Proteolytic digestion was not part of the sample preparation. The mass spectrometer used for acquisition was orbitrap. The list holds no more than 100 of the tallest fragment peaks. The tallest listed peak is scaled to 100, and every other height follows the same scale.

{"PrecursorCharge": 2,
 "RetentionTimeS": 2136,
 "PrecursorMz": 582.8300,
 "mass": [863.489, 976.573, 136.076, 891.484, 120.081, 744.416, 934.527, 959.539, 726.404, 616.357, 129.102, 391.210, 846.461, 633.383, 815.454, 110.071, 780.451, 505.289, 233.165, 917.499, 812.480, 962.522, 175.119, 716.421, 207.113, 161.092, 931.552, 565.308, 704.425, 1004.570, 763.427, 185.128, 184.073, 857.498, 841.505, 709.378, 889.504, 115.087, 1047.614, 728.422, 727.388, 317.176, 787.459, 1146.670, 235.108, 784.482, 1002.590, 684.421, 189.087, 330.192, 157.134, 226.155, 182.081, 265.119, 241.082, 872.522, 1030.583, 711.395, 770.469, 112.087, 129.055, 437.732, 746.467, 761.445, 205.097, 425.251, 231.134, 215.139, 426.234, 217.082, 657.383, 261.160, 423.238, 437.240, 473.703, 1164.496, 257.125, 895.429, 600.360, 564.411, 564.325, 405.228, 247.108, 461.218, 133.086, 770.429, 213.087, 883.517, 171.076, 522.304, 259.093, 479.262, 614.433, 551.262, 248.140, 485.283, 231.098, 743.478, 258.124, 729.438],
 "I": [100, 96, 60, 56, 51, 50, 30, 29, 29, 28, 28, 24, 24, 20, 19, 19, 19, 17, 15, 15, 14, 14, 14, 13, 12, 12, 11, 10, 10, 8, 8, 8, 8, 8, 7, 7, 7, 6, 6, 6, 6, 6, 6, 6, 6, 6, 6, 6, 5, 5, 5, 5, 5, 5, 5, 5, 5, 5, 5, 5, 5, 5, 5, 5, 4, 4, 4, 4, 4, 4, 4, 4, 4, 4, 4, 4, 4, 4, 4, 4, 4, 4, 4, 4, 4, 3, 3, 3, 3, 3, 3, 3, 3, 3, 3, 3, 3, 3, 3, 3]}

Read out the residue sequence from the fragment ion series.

The neutral mass is 1163.645 Da for the 2+ precursor at m/z 582.8300.

b series, read from the N-terminus, starting from a proton (1.007):
b2 235.108: +234.101 = possibly A + Y, or F + S, or H + P
b3 391.210: +156.102 = R
b5 616.357: +225.147 = possibly K + P
b6 744.416: +128.059 = Q
b7 891.484: +147.068 = F
b8 1004.570: +113.086 = L/I
From the last b ion to the whole peptide (MH+ - H2O): 142.07 = a gap consistent with A + A

Combined: [234.101]R[225.147]QFL[142.07]. These steps give only the mass of each gap. L = Leu or Ile.

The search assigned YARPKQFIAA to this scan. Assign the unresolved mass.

The gap of 234.101 is YA, calculated 234.100.
The gap of 225.147 is PK, calculated 225.148.
The gap of 142.07 is AA, calculated 142.074.
Peptide mass: 1163.645 Da (calculated).

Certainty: near certain
Ion assignments: a7+ = 863.49 | a8+ = 976.57 | imm(Y) = 136.08 | b7+ = 891.48 | imm(F) = 120.08 | b6+ = 744.42 | b6-H2O+ = 726.40 | b5+ = 616.36 | b3+ = 391.21 | a6+ = 716.42 | a2+ = 207.11 | y2+ = 161.09 | b8+ = 1004.57 | b6-NH3+ = 727.39 | b2+ = 235.11 | imm(R-NH3) = 112.09 | b7-NH3++ = 437.73 | b7-H2O++ = 437.24